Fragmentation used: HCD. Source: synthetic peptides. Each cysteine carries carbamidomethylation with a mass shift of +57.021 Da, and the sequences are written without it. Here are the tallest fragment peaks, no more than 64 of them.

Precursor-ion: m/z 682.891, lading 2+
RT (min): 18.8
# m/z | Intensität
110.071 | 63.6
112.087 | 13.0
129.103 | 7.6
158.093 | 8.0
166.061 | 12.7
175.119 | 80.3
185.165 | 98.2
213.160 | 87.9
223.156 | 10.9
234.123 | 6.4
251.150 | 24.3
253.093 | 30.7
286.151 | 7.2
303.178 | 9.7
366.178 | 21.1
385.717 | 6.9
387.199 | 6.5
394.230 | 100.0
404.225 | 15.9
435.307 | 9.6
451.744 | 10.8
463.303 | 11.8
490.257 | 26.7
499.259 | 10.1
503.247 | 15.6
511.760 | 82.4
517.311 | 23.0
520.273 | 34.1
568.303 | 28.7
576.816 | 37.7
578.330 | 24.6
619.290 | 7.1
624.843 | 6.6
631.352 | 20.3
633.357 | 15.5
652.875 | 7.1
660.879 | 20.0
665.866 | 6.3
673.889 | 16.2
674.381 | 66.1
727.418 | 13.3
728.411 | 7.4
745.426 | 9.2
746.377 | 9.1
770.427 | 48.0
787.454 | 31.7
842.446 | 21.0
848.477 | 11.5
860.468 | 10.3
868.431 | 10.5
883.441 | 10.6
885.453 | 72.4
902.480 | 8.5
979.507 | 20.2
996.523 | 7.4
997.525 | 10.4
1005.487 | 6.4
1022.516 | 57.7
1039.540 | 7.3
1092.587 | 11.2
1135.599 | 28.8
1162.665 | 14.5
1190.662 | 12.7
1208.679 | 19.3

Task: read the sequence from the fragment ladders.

The neutral mass is 1363.767 Da for the 2+ precursor at m/z 682.891.

Beginning at water plus a proton (19.018), read the y ions from the C-terminus:
y1 175.119: +156.101 = R
y2 303.178: +128.059 = Q
y3 404.225: +101.047 = T
y4 517.311: +113.086 = L/I
y6 787.454: +270.143 = a gap that fits N + R (order open)
y7 902.480: +115.026 = D
y8 1039.540: +137.060 = H
Last y -> MH+ (whole peptide): 325.23 = unidentified residues

The b series goes from the N-terminus, and its starting value is a proton (1.007):
b2 213.160: +212.153 = a gap that fits L/I + V (order open)
b4 463.303: +250.143 = a gap that fits H + L/I (order open)
b5 578.330: +115.027 = D
b7 848.477: +270.147 = a gap that fits N + R (order open)
b? 1190.662: +342.185 = a gap that fits R + W (order open)
Whole peptide (MH+, less water) minus the last b ion: 156.10 = R

Joining the ladders at b 213.160 and y 1039.540: 113.08 = L/I

That gives [212.153 Da]LHD[270.147 Da]LTQR; these steps do not settle the rest. Any L could be I.

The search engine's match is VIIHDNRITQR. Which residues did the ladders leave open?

212.153: VI, 212.152 by calculation
270.147: NR, 270.144 by calculation
Total: 1363.768 Da calculated, 1363.767 Da from the precursor.

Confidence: high, 99%
Peak assignments: 110.071 -> immonium H | 112.087 -> immonium R-NH3 | 158.093 -> y1-NH3+ | 175.119 -> y1+ | 185.165 -> a2+ | 213.160 -> b2+ | 223.156 -> internal-IH-CO | 251.150 -> internal-IH | 253.093 -> internal-HD | 286.151 -> y2-NH3+ | 303.178 -> y2+ | 366.178 -> internal-IHD | 385.717 -> y6-NH3++ | 387.199 -> y3-NH3+ | 394.230 -> y6++ | 404.225 -> y3+ | 435.307 -> a4+ | 451.744 -> y7++ | 463.303 -> b4+ | 499.259 -> internal-DNRI | 511.760 -> y8-NH3++ | 517.311 -> y4+ | 520.273 -> y8++ | 568.303 -> y9-NH3++ | 576.816 -> y9++ | 578.330 -> b5+ | 624.843 -> y10-NH3++ | 633.357 -> y10++ | 673.889 -> precursor-H2O++ | 674.381 -> precursor-NH3++ | 770.427 -> y6-NH3+ | 787.454 -> y6+ | 848.477 -> b7+ | 885.453 -> y7-NH3+ | 902.480 -> y7+ | 1022.516 -> y8-NH3+ | 1039.540 -> y8+ | 1135.599 -> y9-NH3+ | 1162.665 -> a10+ | 1190.662 -> b10+